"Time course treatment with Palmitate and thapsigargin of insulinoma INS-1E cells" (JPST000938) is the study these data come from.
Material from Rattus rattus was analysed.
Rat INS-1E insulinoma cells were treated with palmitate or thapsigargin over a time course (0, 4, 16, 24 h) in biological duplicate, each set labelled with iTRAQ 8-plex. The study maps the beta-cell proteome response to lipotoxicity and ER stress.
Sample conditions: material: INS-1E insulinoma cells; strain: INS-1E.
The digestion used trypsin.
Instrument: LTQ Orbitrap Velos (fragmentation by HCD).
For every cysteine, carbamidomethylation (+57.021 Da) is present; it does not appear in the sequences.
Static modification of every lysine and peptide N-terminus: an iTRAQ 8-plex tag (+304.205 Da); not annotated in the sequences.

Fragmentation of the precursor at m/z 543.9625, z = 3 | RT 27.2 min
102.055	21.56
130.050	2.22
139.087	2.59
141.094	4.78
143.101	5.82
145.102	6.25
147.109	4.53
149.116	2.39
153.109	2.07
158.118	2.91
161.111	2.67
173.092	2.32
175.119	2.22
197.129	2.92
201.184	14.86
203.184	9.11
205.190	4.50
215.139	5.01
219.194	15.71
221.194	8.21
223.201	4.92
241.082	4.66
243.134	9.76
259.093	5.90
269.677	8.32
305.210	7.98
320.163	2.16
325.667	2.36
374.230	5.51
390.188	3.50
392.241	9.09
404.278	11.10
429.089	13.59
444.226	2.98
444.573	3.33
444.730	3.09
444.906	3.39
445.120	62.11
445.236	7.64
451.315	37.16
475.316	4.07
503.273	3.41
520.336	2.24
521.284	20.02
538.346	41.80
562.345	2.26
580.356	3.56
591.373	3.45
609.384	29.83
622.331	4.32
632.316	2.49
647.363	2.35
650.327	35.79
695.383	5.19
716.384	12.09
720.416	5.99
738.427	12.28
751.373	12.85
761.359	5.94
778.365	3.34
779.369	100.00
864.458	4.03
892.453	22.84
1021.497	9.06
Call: SEEELEASK
Match confidence: firm
PTMs: only the fixed ones
Molecular formula: C55[13C]14H116N16[15N]2O26
Calculated mass: 1628.8719 Da
Cleavages seen: 8 of 8
Order not fixed by the main ion series: none
Matched peaks:
102.055	21.56 <Imm-E>
130.050	2.22 <?>
139.087	2.59 <?>
141.094	4.78 <?>
143.101	5.82 <?>
145.102	6.25 <?>
147.109	4.53 <?>
149.116	2.39 <?>
153.109	2.07 <?>
158.118	2.91 <?>
161.111	2.67 <?>
173.092	2.32 <?>
175.119	2.22 <?>
197.129	2.92 <?>
201.184	14.86 <?>
203.184	9.11 <?>
205.190	4.50 <?>
215.139	5.01 <int. EL-CO>
219.194	15.71 <?>
221.194	8.21 <?>
223.201	4.92 <?>
241.082	4.66 <int. EE-H2O>
243.134	9.76 <int. EL>
259.093	5.90 <int. EE>
269.677	8.32 <y2^2+>
305.210	7.98 <cleaved tag>
320.163	2.16 <?>
325.667	2.36 <?>
374.230	5.51 <?>
390.188	3.50 <?>
392.241	9.09 <b1>
404.278	11.10 <?>
429.089	13.59 <?>
444.226	2.98 <?>
444.573	3.33 <?>
444.730	3.09 <?>
444.906	3.39 <?>
445.120	62.11 <?>
445.236	7.64 <?>
451.315	37.16 <y1>
475.316	4.07 <?>
503.273	3.41 <b2-H2O>
520.336	2.24 <y2-H2O>
521.284	20.02 <b2>
538.346	41.80 <y2>
562.345	2.26 <?>
580.356	3.56 <?>
591.373	3.45 <y3-H2O>
609.384	29.83 <y3>
622.331	4.32 <a3>
632.316	2.49 <b3-H2O>
647.363	2.35 <?>
650.327	35.79 <b3>
695.383	5.19 <?>
716.384	12.09 <?>
720.416	5.99 <y4-H2O>
738.427	12.28 <y4>
751.373	12.85 <a4>
761.359	5.94 <b4-H2O>
778.365	3.34 <?>
779.369	100.00 <b4>
864.458	4.03 <a5>
892.453	22.84 <b5>
1021.497	9.06 <b6>